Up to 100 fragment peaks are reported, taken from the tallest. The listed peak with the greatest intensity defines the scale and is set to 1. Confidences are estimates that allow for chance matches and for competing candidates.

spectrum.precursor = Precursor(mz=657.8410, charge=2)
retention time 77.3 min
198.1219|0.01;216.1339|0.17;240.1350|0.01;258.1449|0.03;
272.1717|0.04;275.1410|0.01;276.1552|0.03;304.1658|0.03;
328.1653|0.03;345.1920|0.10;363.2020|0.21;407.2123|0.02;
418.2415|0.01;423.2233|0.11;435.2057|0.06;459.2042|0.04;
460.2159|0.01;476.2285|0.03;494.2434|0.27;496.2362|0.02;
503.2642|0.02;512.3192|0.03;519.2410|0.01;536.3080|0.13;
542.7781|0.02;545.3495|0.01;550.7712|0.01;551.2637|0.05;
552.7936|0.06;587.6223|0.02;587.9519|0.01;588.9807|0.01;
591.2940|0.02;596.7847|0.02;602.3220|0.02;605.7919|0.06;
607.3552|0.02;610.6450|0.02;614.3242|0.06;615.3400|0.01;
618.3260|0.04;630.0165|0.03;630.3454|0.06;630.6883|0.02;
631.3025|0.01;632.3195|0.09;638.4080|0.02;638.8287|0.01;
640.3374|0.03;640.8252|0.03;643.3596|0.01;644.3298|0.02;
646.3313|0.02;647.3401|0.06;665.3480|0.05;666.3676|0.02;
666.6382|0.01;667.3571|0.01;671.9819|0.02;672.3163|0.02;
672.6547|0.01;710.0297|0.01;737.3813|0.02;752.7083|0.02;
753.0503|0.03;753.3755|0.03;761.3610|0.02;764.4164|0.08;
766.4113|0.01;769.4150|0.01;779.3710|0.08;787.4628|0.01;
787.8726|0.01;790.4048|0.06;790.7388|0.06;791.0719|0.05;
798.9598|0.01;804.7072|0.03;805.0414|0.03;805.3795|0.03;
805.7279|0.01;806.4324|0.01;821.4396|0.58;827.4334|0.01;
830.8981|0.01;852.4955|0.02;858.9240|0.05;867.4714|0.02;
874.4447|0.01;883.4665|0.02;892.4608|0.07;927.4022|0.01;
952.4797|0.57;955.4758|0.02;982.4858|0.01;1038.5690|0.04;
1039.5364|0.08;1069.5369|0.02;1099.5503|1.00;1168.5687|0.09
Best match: SKFMGVELFQ[Deamidated]K, probability 0.99
PTMs: deamidation on Q10 | Error: -1.1 ppm | Bonds covered: 10 of 10 | Stretches of unproven order: none
Peaks accounted for: {"276.16": "y2", "423.22": "y3", "536.31": "y4", "665.35": "y5", "764.42": "y6", "821.44": "y7", "952.48": "y8", "1099.55": "y9", "614.32": "y10²⁺", "216.13": "b2", "363.20": "b3", "494.24": "b4", "551.26": "b5", "779.37": "b7", "892.46": "b8", "1039.54": "b9", "1168.57": "b10", "258.14": "y2-H2O", "647.34": "y5-H2O", "198.12": "b2-H2O", "345.19": "b3-H2O", "476.23": "b4-H2O", "632.32": "b6-H2O", "761.36": "b7-H2O", "874.44": "b8-H2O", "407.21": "internal KFM", "435.21": "internal FMGV", "519.24": "internal ELFQ[Deamidated]"}

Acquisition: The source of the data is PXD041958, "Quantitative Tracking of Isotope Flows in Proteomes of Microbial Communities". The sample: organism: acid mine drainage microbial community; material: biofilm; time: time point 0; setting: laboratory bioreactor, 40 °C, aerobic. Cleavage enzyme: trypsin. Instrument: LTQ Orbitrap Velos, CID.